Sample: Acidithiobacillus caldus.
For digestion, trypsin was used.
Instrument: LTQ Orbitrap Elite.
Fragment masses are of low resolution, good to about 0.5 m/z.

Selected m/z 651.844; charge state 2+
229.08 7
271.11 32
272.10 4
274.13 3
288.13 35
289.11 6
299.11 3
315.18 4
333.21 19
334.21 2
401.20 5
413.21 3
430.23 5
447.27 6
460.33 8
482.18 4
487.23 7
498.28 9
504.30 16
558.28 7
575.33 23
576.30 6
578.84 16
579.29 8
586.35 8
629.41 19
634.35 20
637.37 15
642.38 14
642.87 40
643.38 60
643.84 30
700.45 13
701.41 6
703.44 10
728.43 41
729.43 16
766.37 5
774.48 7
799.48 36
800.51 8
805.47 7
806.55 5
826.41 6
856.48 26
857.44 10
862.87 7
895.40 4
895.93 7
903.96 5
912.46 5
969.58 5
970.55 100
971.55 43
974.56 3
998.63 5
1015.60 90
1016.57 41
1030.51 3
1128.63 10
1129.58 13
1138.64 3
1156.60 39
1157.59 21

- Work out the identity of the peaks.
  271.11 b2-NH3
288.13 b2
333.21 y2
430.23 y3-NH3
447.27 y3
487.23 y4-NH3
498.28 b4
504.30 y4
558.28 y5-NH3
575.33 y5
576.30 y5 M+1
578.84 b10++
586.35 y10++
629.41 b5
642.87 prec-H2O++
700.45 a6
728.43 b6
729.43 b6 M+1
799.48 b7
800.51 b7 M+1
805.47 y7
856.48 b8
857.44 b8 M+1
970.55 b9
971.55 b9 M+1
998.63 y9-NH3
1015.60 y9
1016.57 y9 M+1
1128.63 a10
1138.64 b10-H2O
1156.60 b10
1157.59 b10 M+1

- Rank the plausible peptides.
  MRPIMVAGNWK (0.99)